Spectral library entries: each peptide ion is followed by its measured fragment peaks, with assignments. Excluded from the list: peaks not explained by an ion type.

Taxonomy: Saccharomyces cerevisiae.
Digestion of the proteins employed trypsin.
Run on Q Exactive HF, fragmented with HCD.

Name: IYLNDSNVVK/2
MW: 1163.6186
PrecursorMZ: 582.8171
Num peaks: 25
84.081 28 imm K-NH3
86.097 100 imm L/I
87.056 5 imm N
129.103 35 y1-H2O
130.086 10 y1-NH3
136.076 89 imm Y
147.113 15 y1
228.135 3 int LN
230.078 4 int ND
246.181 8 y2
249.160 72 a2
277.155 24 b2
301.152 4 int SNV
317.110 4 int NDS
343.161 3 int LND
345.251 3 y3
416.177 4 int DSNV
431.152 4 int NDSN
459.293 3 y4
546.325 11 y5
661.356 8 y6
758.364 5 y7-NH3
775.397 18 y7
871.451 3 y8-NH3
888.479 21 y8
Certainty: 99%

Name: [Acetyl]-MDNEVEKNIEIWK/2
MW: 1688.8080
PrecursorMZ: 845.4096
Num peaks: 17
129.102 43 y1-H2O
130.086 44 y1-NH3
146.063 34 a1
147.112 46 y1
159.092 64 imm W
174.058 43 b1
230.076 50 int DN
244.092 21 int NE
289.086 22 b2
333.190 100 y2
357.176 26 int NIE
359.120 30 int DNE
403.127 25 b3
446.284 16 y3
532.172 54 b4
575.320 20 y4
743.245 21 b6-NH3
Certainty: 99%

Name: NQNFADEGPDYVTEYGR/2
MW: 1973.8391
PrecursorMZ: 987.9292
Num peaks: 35
175.119 13 y1
215.114 5 a2
225.098 6 b2-H2O
226.082 42 b2-NH3
232.140 21 y2
234.123 10 int NF-CO
243.109 80 b2
262.119 10 int NF
329.157 5 a3
333.156 5 int NFA
340.125 18 b3-NH3
357.152 41 b3
390.177 4 int QNF
395.204 37 y3
476.226 7 a4
487.192 7 b4-NH3
504.221 17 b4
524.250 13 y4
558.231 7 b5-NH3
625.295 43 y5
724.365 23 y6
887.427 62 y7
1002.450 6 y8
1099.506 43 y9
1139.494 6 y10-NH3
1156.529 100 y10
1267.559 22 y11-H2O
1285.571 51 y11
1382.583 4 y12-H2O
1383.570 6 y12-NH3
1400.598 58 y12
1453.614 6 y13-H2O
1471.636 65 y13
1618.702 27 y14
1732.750 25 y15
Certainty: 99%

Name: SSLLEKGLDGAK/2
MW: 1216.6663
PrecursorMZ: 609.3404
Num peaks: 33
84.081 32 imm K-NH3
86.097 100 imm L/I
101.072 5 int GA-CO
102.056 10 imm E
129.066 6 int GA
129.102 46 y1-H2O
130.086 20 y1-NH3
147.077 13 a2
147.113 30 y1
157.061 4 b2-H2O
175.072 17 b2
199.181 9 int LL-CO
201.123 8 y2-NH3
218.150 7 y2
227.175 7 int LL
243.133 5 int LE
258.145 5 y3-NH3
270.145 52 b3-H2O
275.171 29 y3
288.154 27 b3
390.199 11 y4
401.239 6 b4
414.238 7 int KGLD
465.765 6 y9++
542.294 6 y6-H2O
543.282 5 y6-NH3
560.304 34 y6
670.383 5 y7-H2O
688.397 27 y7
799.435 7 y8-H2O
817.444 36 y8
930.525 26 y9
1043.612 5 y10
Certainty: 99%